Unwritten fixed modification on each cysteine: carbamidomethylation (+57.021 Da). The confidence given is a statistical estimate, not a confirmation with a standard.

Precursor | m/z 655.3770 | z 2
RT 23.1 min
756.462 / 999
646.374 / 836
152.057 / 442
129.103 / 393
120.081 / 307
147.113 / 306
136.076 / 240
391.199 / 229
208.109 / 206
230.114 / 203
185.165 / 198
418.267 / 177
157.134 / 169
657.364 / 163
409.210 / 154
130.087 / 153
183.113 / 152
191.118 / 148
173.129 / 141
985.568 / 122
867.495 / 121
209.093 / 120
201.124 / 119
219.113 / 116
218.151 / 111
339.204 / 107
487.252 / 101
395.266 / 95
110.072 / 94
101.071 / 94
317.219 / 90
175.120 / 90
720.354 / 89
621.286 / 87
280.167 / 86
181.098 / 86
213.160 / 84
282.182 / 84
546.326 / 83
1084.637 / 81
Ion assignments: [(147.113, "y1"), (317.219, "y3"), (418.267, "y4"), (546.326, "y5"), (756.462, "y7"), (985.568, "y9"), (1084.637, "y10"), (129.103, "y1-H2O"), (130.087, "y1-NH3"), (867.495, "y8-NH3"), (208.109, "b2-H2O"), (209.093, "b2-NH3"), (409.210, "b4-NH3"), (101.071, "a1"), (646.374, "precursor-H2O++"), (173.129, "internal VT-CO"), (183.113, "internal VT-H2O"), (201.124, "internal VT"), (230.114, "internal TQ"), (339.204, "internal QPL")]
Proposed peptide: QPVTQPLQTGIK - 99%
Mods: none; Elemental formula: C58H100N16O18; Monoisotopic mass: 1308.7402 Da; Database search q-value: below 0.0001; Precursor neutral mass: 1308.739 Da; Order taken from the database: Q1-P2, T4-Q5, P6-L7, G10-I11

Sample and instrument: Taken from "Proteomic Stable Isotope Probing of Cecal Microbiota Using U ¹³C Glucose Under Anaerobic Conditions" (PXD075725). The sample: organism: mouse cecal microbiota; treatment: 100% U-13C glucose labelling; medium: deoxygenated M9 medium with 0.3 g/L sodium thioglycolate; setting: anaerobic incubation. The protease here was trypsin. MS/MS on Orbitrap Fusion Lumos, fragmentation by HCD.